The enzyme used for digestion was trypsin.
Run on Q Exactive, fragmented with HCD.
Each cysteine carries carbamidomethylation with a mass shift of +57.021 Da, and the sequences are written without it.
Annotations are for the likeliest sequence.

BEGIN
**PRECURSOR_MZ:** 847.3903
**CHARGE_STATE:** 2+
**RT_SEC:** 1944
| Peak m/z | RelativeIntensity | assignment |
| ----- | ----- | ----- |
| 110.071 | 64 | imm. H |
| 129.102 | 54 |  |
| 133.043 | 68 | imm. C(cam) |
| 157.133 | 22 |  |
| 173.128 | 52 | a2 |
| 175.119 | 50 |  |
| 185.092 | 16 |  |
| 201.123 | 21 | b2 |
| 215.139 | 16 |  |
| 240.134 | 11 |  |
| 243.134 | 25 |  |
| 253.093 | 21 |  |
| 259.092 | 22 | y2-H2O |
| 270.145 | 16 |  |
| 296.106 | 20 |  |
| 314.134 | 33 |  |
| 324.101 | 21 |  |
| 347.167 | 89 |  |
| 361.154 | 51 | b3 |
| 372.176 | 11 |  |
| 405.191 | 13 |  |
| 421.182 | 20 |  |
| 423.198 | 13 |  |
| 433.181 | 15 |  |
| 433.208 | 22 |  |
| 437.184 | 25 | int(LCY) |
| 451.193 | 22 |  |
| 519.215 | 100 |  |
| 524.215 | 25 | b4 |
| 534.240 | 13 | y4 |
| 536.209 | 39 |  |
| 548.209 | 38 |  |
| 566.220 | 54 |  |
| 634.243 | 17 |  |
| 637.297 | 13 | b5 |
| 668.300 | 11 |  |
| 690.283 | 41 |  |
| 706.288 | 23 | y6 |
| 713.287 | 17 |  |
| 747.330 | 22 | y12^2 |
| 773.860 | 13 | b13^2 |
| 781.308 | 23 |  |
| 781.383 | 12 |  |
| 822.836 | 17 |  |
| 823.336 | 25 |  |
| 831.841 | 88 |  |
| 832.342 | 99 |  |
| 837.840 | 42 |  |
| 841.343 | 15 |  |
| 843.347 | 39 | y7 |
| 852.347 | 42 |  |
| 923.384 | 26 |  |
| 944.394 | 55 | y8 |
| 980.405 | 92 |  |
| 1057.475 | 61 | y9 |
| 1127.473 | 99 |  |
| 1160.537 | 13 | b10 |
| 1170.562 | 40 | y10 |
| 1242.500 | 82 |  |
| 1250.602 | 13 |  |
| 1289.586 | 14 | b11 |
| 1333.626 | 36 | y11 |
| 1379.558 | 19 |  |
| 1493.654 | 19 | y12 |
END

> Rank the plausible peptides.
SLCYIITHGDEKEE
Reliability: near certain, 99%
Next best: nothing close

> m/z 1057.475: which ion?
That's y9 at m/z 1057.475, in other words the last 9 residues (ITHGDEKEE), charge 1+.

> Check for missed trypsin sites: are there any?
Cleavage was missed after K12, for a total of 1.

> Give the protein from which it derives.
Myosin regulatory light chain 2, atrial isoform (MYL7, Q01449), residues 162 to 175.

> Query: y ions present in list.
y4, y6, y7, y8, y9, y10, y11 and y12.